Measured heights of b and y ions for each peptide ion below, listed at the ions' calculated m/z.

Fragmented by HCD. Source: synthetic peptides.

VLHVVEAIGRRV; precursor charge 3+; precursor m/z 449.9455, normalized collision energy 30
118.0863 41 y1+
213.1598 82 b2+
336.2192 110 y6++
350.2187 164 b3+
400.7405 68 y7++
450.2747 903 y8++
499.8089 862 y9++
568.3384 999 y10++
624.8804 178 y11++
800.4737 68 y7+
899.5421 14 y8+

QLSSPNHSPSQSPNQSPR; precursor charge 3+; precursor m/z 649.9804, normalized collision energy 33
175.1190 40 y1+
242.1499 110 b2+
272.1717 80 y2+
329.1819 40 b3+
349.6826 340 y6++
359.2037 120 y3+
393.1987 70 y7++
487.2623 120 y4+
549.2703 140 y10++
582.2756 30 b11++
592.7864 50 y11++
601.3052 170 y5+
661.3158 90 y12++
698.3580 999 y6+
766.8636 200 y14++
785.3900 490 y7+
810.3797 100 y15++
851.4006 10 b8+
853.8957 390 y16++
910.4377 60 y17++
913.4486 100 y8+
1000.4807 190 y9+
1097.5334 689 y10+
1184.5654 170 y11+
1321.6244 10 y12+

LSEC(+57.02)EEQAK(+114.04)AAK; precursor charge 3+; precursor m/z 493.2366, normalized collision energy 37
147.1128 519 y1+
201.1234 330 b2+
218.1499 460 y2+
289.1870 889 y3+
301.6847 10 y5++
330.1660 70 b3+
490.1966 110 b4+
531.3250 749 y4+
574.7719 100 y9++
602.3621 999 y5+
619.2392 90 b5+
730.4206 350 y6+
748.2818 50 b6+
859.4632 380 y7+
876.3404 10 b7+
988.5058 260 y8+
1148.5365 140 y9+

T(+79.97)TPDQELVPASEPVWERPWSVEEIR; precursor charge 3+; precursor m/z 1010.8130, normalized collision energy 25
175.1190 10 y1+
283.0690 20 b2+
288.2030 10 y2+
586.3146 10 y9++
623.2073 20 b5+
743.8755 10 y11++
752.2498 10 b6+
841.9361 20 y13++
865.3339 20 b7+
949.9734 20 y15++
1034.0183 999 y17++
1083.5526 170 y18++
1140.0946 110 y19++
1204.6158 70 y20++
1268.6451 30 y21++
1374.6851 20 y23++

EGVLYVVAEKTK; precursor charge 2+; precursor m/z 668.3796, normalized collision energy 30
147.1128 50 y1+
187.0713 300 b2+
248.1605 90 y2+
286.1397 639 b3+
399.2238 150 b4+
469.2713 70 y8++
505.2980 120 y4+
525.8134 220 y9++
562.2871 160 b5+
575.3475 60 y10++
576.3351 340 y5+
603.8583 60 y11++
661.3555 80 b6+
675.4036 659 y6+
760.4240 20 b7+
774.4720 849 y7+
831.4611 10 b8+
937.5353 999 y8+
960.5037 30 b9+
1050.6194 490 y9+
1149.6877 10 y10+
1189.6464 20 b11+

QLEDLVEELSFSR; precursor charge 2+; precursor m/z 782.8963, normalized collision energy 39
175.1190 383 y1+
242.1499 202 b2+
262.1510 172 y2+
371.1925 91 b3+
409.2194 151 y3+
486.2195 71 b4+
496.2514 373 y4+
599.3035 10 b5+
609.3355 494 y5+
738.3781 515 y6+
867.4207 999 y7+
966.4891 797 y8+
1079.5731 504 y9+
1194.6001 363 y10+
1323.6427 484 y11+
1436.7268 61 y12+

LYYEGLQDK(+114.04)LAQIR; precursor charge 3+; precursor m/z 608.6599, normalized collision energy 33
175.1190 280 y1+
277.1547 420 b2+
288.2030 270 y2+
416.2616 410 y3+
421.7640 50 y6++
440.2180 50 b3+
479.2774 40 y7++
487.2987 999 y4+
543.3067 80 y8++
569.2606 10 b4+
599.8488 90 y9++
600.3828 689 y5+
626.2820 40 b5+
628.3595 190 y10++
692.8808 110 y11++
739.3661 20 b6+
774.4125 240 y12++
842.5207 320 y6+
855.9441 80 y13++
957.5476 519 y7+
1085.6062 400 y8+
1198.6902 50 y9+
1255.7117 240 y10+
1384.7543 70 y11+

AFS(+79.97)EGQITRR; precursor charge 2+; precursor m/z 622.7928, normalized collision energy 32
175.1190 559 y1+
219.1128 130 b2+
365.7196 999 y6++
430.2408 639 y7++
432.2677 110 y3+
513.7401 110 y8++
545.3518 60 y4+
730.4318 100 y6+
859.4744 100 y7+

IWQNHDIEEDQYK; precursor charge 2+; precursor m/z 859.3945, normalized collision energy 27
147.1128 222 y1+
300.1707 333 b2+
310.1761 333 y2+
438.2347 222 y3+
553.2617 222 y4+
682.3043 222 y5+
709.8127 555 y11++
794.3580 444 b6+
802.8524 999 y12++
811.3469 222 y6+
907.4421 222 b7+
924.4309 222 y7+
1036.4846 222 b8+
1039.4579 444 y8+
1176.5167 333 y9+
1280.5542 333 b10+
1290.5597 444 y10+
1408.6128 333 b11+
1418.6183 222 y11+

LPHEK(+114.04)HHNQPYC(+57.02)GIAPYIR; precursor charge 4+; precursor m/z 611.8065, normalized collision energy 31
175.1190 80 y1+
211.1441 20 b2+
274.6632 340 y4++
288.2030 40 y2+
310.1818 70 y5++
348.2030 20 b3+
412.5391 50 b9+++
444.8900 40 b10+++
451.2664 150 y3+
477.2456 20 b4+
499.2445 30 b11+++
548.3191 999 y4+
552.5880 20 b12+++
554.2758 30 b8++
571.5952 30 b13+++
609.2899 20 b14+++
618.3051 290 b9++
619.3562 589 y5+
666.8314 40 b10++
732.4403 50 y6+
748.3631 150 b11++
757.3690 10 b18+++
789.4617 190 y7+
828.3784 110 b12++
856.8892 619 b13++
913.4312 170 b14++
948.9498 50 b15++
949.4924 110 y8+
1107.5442 10 b8+
1235.6028 30 b9+

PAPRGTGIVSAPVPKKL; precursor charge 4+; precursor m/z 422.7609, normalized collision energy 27
132.1019 30 y1+
169.0972 170 b2+
243.1759 170 y4++
260.1969 260 y2+
319.1745 30 b7++
341.2365 340 y6++
375.7165 310 b8++
388.2918 60 y3+
420.2711 30 y8++
425.2507 330 b9++
468.7667 480 b10++
485.3446 999 y4+
504.2853 330 b11++
507.3155 130 y15+++
530.9945 30 y16+++
552.8116 20 b12++
584.4130 60 y5+
637.3416 40 b7+
681.4658 200 y6+
750.4257 160 b8+
849.4941 30 b9+
936.5261 10 b10+
1007.5632 20 b11+

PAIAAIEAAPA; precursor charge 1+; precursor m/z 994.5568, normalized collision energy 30
169.0972 230 b2+
187.1077 120 y2+
282.1812 380 b3+
353.2183 480 b4+
424.2554 999 b5+
537.3395 300 b6+
666.3821 370 b7+
737.4192 450 b8+
808.4564 130 b9+

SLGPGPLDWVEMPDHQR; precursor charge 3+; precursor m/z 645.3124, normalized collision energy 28
175.1190 50 y1+
201.1234 490 b2+
220.6219 30 y3++
258.1448 160 b3+
303.1775 50 y2+
326.6617 340 y5++
392.1819 230 y6++
412.2191 30 b5+
440.2365 220 y3+
456.7032 50 y7++
506.2375 40 y8++
555.2634 60 y4+
599.2771 130 y9++
652.3162 909 y5+
656.7906 140 y10++
713.3326 40 y11++
737.3828 10 b8+
761.8590 350 y12++
783.3566 280 y6+
790.3698 500 y13++
838.8961 430 y14++
867.4069 999 y15++
912.3992 390 y7+
923.4622 40 b9+
1011.4677 140 y8+
1151.5731 10 b11+
1197.5470 130 y9+
1312.5739 50 y10+

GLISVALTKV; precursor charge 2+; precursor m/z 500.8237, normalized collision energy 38
118.0863 64 y1+
171.1128 784 b2+
246.1812 999 y2+
284.1969 269 b3+
347.2289 859 y3+
371.2289 634 b4+
460.3130 365 y4+
470.2973 11 b5+
531.3501 612 y5+
541.3344 21 b6+
630.4185 258 y6+
717.4505 687 y7+
830.5346 150 y8+